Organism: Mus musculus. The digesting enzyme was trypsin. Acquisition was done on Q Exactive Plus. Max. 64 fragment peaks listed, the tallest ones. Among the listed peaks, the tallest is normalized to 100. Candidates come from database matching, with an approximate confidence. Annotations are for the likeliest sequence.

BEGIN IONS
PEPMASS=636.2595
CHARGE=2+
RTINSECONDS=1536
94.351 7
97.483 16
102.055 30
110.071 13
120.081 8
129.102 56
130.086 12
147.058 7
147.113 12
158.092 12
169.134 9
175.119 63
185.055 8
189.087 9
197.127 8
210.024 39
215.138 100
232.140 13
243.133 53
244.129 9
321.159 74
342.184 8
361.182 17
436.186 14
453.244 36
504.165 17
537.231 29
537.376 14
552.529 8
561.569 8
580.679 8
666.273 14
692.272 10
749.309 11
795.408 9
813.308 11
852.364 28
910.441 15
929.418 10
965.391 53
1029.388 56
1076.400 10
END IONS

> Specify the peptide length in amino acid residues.
Residue count: 10.

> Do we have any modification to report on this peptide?
Yes, the peptide has oxidation on M5 and propionamide on C9.

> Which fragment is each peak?
  147.113 y1 +K
  321.159 y2 +C[+71.0371]
  436.186 y3 +D
  537.231 y4 +T
  666.273 y5 +E
  813.308 y6 +M[+15.9949]
  1029.388 y8 +SE
  243.133 b2 +LE
  129.102 y1-H2O
  130.086 y1-NH3
  749.309 y6-CH4SO
  965.391 y8-CH4SO
  215.138 a2
  102.055 Imm-E

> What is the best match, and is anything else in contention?
LESEM[+15.9949]ETDC[+71.0371]K
Conf.: high, 90%

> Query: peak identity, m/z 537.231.
The m/z 537.231 peak is y4, meaning the last 4 residues (TDCK), charge 1+.

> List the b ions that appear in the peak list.
b2.

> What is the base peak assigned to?
m/z 215.138: a2, the first 2 residues (LE), charge 1+, minus CO.